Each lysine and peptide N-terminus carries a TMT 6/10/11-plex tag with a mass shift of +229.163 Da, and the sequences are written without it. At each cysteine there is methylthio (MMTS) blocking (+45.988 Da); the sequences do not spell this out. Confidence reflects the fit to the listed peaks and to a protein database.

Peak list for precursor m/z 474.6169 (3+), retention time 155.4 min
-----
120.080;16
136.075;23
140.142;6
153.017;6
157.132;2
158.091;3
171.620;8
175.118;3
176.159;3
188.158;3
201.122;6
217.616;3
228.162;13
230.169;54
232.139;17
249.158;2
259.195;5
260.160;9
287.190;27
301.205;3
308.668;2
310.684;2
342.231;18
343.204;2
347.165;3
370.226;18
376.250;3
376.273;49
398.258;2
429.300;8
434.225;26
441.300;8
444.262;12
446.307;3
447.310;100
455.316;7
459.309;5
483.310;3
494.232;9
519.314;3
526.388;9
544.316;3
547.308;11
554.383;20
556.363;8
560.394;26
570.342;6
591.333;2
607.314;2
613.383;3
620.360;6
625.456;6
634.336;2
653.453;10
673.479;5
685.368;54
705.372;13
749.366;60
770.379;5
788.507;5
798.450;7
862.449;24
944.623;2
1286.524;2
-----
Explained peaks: y1 = 376.273, y2 = 447.310, y3 = 560.394, y4 = 673.479, y5 = 788.507, b1 = 287.190, b2 = 434.225, b3 = 547.308, b4 = 634.336, b5 = 749.366, b6 = 862.449, y2-H2O = 429.300, b2-CH4SO = 370.226, b3-CH4SO = 483.310, b4-CH4SO = 570.342, b5-CH4SO = 685.368, b6-CH4SO = 798.450, a1 = 259.195, a3 = 519.314, int(IS) = 201.122, intact tag = 230.169
Plausible peptides:
* GM(+15.99)ISDLLAK 99%
Theoretical neutral mass: 1420.8365 Da
Error: -5.4 ppm
Intensity explained: 63%
Cleavages seen: 8 of 8
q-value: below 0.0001
Residues the ladder does not order: none

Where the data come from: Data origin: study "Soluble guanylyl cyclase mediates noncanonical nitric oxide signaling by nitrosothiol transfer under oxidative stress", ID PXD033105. Species in the dataset: Mus musculus and Rattus norvegicus. Proteolytic enzyme: trypsin. MS instrument: Q Exactive HF.